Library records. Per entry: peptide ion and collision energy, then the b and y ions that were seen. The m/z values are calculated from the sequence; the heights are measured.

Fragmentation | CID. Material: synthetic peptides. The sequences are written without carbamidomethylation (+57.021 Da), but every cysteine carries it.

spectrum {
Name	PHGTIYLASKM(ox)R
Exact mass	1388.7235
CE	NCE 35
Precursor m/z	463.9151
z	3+
              m/z    intensidad [%]        asignación
          782.420                 3                b7
          669.336                10                b6
          646.843                27             y11^2
          608.318                17                y5
          578.313               100             y10^2
          537.281                13                y4
          534.795                 3             b10^2
          506.272                 3                b5
          442.737                70              y7^2
          427.232                 7              b8^2
          391.713                 7              b7^2
          361.205                 3              y6^2
          304.663                 7              y5^2
          269.144                 3              y4^2
          235.119                27                b2
}

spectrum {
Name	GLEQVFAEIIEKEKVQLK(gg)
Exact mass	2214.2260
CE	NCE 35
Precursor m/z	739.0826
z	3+
              m/z    intensidad [%]        asignación
         1023.068                48             y16^2
          987.515                 2                b9
          986.599                 1                y7
          978.046                 6             b17^2
          958.546                52             y15^2
          921.504                 4             b16^2
          894.517                22             y14^2
          874.430                 1                b8
          858.504                 2                y6
          857.475                 2             b15^2
          844.983               100             y13^2
          771.448                11             y12^2
          729.462                 1                y5
          674.351                 2                b6
          671.409                 4             y10^2
          614.867                 4              y9^2
          601.367                 2                y4
          558.325                 2              y8^2
          527.282                 7                b5
          502.298                 1                y3
          493.803                 1              y7^2
          428.214                 2                b4
          374.240                 3                y2
          300.155                 2                b3
          261.156                 3                y1
}

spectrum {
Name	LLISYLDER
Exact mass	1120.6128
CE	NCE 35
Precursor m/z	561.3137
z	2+
              m/z    intensidad [%]        asignación
         1008.536                 3                y8
          947.508                 6                b8
          895.452               100                y7
          818.466                11                b7
          782.368                88                y6
          703.439                14                b6
          695.336                28                y5
          590.355                14                b5
          532.273                60                y4
          504.772                12              y8^2
          448.230                39              y7^2
          427.292                13                b4
          419.188                19                y3
          348.172                 4              y5^2
          340.259                16                b3
          304.162                15                y2
          227.175                41                b2
          175.119                 8                y1
}

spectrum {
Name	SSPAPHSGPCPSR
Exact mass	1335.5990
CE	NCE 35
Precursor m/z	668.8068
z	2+
              m/z    intensidad [%]        asignación
         1162.495                 2               b12
         1065.489                 2               y10
          994.452                29                y9
          978.410                 3               b10
          897.400                 3                y8
          760.341                16                y7
          721.326                 2                b8
          673.309                 2                y6
          625.291                 4             y12^2
          616.287                 6                y5
          581.775               100             y11^2
          577.273                 4                b6
          497.730                32              y9^2
          489.709                 7             b10^2
          449.203                 2              y8^2
          440.214                 1                b5
          359.204                 4                y3
          343.161                 4                b4
}

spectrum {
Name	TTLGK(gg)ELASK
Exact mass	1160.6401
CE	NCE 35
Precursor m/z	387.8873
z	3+
              m/z    intensidad [%]        asignación
          744.389                 1                b6
          615.346                 2                b5
          547.309                 9                y5
          530.803                10              y9^2
          508.275                 2              b9^2
          480.280               100              y8^2
          464.759                 3              b8^2
          429.240                 9              b7^2
          423.738                22              y7^2
          418.266                13                y4
          395.227                 4              y6^2
          373.208                 4                b4
          372.698                 8              b6^2
          316.187                 1                b3
          308.177                 5              b5^2
          305.182                21                y3
          274.158                 1              y5^2
          234.145                 7                y2
          209.637                 3              y4^2
          203.103                22                b2
          147.113                 2                y1
}

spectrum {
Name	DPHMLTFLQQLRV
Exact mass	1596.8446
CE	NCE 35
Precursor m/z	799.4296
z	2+
              m/z    intensidad [%]        asignación
         1324.672                 2               b11
         1248.713                 9               y10
         1117.673                12                y9
         1083.529                 1                b9
         1004.589                10                y8
          955.471                 2                b8
          903.541                 6                y7
          756.473                 5                y6
          741.916               100             y12^2
          740.890                 7             b12^2
          695.318                 2                b6
          693.390                94             y11^2
          643.389                 6                y5
          594.270                 2                b5
          515.330                 3                y4
          387.271                 2                y3
          274.187                 2                y2
}

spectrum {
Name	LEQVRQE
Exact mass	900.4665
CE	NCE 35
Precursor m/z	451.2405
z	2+
              m/z    intensidad [%]        asignación
          788.390                 6                y6
          754.421                 8                b6
          659.347               100                y5
          626.362                12                b5
          531.289                32                y4
          470.261                10                b4
          432.220                36                y3
          394.698                 4              y6^2
          377.714                10              b6^2
          371.193                21                b3
          330.177                16              y5^2
          313.685                 2              b5^2
          276.119                 4                y2
          243.134                46                b2
          148.060                 3                y1
}

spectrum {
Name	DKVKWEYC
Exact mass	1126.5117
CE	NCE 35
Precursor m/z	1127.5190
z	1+
              m/z    intensidad [%]        asignación
         1012.492                40                y7
          949.478               100                b7
          884.397                20                y6
          786.414                43                b6
          785.329                42                y5
          657.372                19                b5
          471.154                10                y3
          343.198                 5                b3
          342.112                 2                y2
}

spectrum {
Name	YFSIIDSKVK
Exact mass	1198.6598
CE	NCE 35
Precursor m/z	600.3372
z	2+
              m/z    intensidad [%]        asignación
         1053.562                10                b9
         1036.604                 5                y9
          954.493                 3                b8
          889.535               100                y8
          802.503                20                y7
          739.366                 5                b6
          689.419                56                y6
          624.339                 2                b5
          576.335                27                y5
          518.805                10              y9^2
          511.255                 4                b4
          461.308                15                y4
          445.271                19              y8^2
          398.171                13                b3
          374.276                 2                y3
          311.139                24                b2
          246.181                 2                y2
}

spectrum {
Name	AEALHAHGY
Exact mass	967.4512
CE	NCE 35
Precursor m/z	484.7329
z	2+
              m/z    intensidad [%]        asignación
          787.385                 4                b8
          768.379                50                y7
          730.363                28                b7
          697.342                25                y6
          593.304                 8                b6
          584.258                57                y5
          522.267                18                b5
          449.214                17              y8^2
          447.199                23                y4
          394.196                36              b8^2
          385.208               100                b4
          376.162                26                y3
          365.685                19              b7^2
          349.174                 8              y6^2
          292.632                13              y5^2
          272.124                33                b3
          239.103                19                y2
          201.087                35                b2
          182.081                 6                y1
}

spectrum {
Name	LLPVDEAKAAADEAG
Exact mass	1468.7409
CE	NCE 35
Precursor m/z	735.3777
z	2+
              m/z    intensidad [%]        asignación
         1243.580                 8               y13
         1047.459                 3               y11
         1008.572                11               b10
          937.535                 1                b9
          932.432                 2               y10
          866.498                 2                b8
          803.389                 2                y9
          697.862                 1             b14^2
          678.836                 2             y14^2
          667.366                 2                b6
          662.343                 9             b13^2
          622.294               100             y13^2
          604.257                 4                y7
          533.220                 1                y6
          462.183                 5                y5
}

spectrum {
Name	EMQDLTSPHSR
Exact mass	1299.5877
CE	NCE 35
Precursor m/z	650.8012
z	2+
              m/z    intensidad [%]        asignación
         1126.483                 7               b10
         1040.512                17                y9
         1039.451                10                b9
          912.453                37                y8
          805.340                10                b7
          797.426                30                y7
          718.308                17                b6
          684.342               100                y6
          617.260                17                b5
          586.280                20             y10^2
          583.295                97                y5
          520.760                 7              y9^2
          520.229                20              b9^2
          504.176                10                b4
          496.263                90                y4
          399.210                 7                y3
          262.151                 7                y2
}

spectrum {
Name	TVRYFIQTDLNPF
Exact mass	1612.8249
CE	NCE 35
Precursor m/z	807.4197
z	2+
              m/z    intensidad [%]        asignación
         1413.716                 1               y11
         1351.700               100               b11
         1257.615                 3               y10
         1237.658                24               b10
         1124.573                 9                b9
         1094.552                 1                y9
         1009.547                13                b8
          947.483                 5                y8
          908.499                19                b7
          834.399                11                y7
          780.440                27                b6
          724.880                 7             b12^2
          707.362                 9             y11^2
          706.341                11                y6
          676.354                15             b11^2
          667.356                21                b5
          619.332                 6             b10^2
          605.293                 6                y5
          562.790                 5              b9^2
          520.288                 2                b4
          490.266                 2                y4
          377.182                10                y3
          357.224                 5                b3
          263.139                43                y2
}